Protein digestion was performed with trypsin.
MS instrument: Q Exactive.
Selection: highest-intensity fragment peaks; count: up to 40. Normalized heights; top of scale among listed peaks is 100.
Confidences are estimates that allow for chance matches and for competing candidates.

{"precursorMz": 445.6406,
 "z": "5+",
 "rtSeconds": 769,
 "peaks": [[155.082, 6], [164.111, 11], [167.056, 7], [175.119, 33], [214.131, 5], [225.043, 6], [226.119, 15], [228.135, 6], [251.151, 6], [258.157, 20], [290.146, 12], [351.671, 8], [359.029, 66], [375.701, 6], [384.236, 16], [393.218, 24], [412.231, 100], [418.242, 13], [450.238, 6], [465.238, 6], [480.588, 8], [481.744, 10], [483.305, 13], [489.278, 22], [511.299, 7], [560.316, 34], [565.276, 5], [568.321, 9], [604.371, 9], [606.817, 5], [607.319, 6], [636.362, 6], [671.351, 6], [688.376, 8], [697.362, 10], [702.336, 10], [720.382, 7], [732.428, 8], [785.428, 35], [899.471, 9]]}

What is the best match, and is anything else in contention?
RTPGVGEHQLHINPQAAKDR [99%]

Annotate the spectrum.
- 155.082: internal-PG
- 175.119: y1
- 226.119: internal-PQ
- 228.135: internal-IN
- 251.151: internal-LH
- 258.157: b2
- 290.146: y2
- 384.236: a4
- 393.218: y7^2+
- 412.231: b4
- 418.242: y3
- 450.238: y8^2+
- 480.588: b13^3+
- 481.744: b9^2+
- 483.305: a5
- 489.278: y4
- 511.299: b5
- 560.316: y5
- 568.321: b6
- 606.817: b11^2+
- 607.319: b11^2+ isotope
- 671.351: y6-NH3
- 688.376: y6
- 697.362: b7
- 720.382: b13^2+
- 785.428: y7
- 899.471: y8

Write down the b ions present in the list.
b2, b4, b5, b6, b7, b9, b11 and b13.

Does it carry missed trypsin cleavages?
Missed cleavage count: 2; located after R1 and K18.

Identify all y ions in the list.
y1, y2, y3, y4, y5, y6, y7 and y8.

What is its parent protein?
Putative Nitrite oxidoreductase, alpha subunit (NITMOv2_4033, A0A0K2GIJ5), residues 944 to 963 (shared; other genes: 4).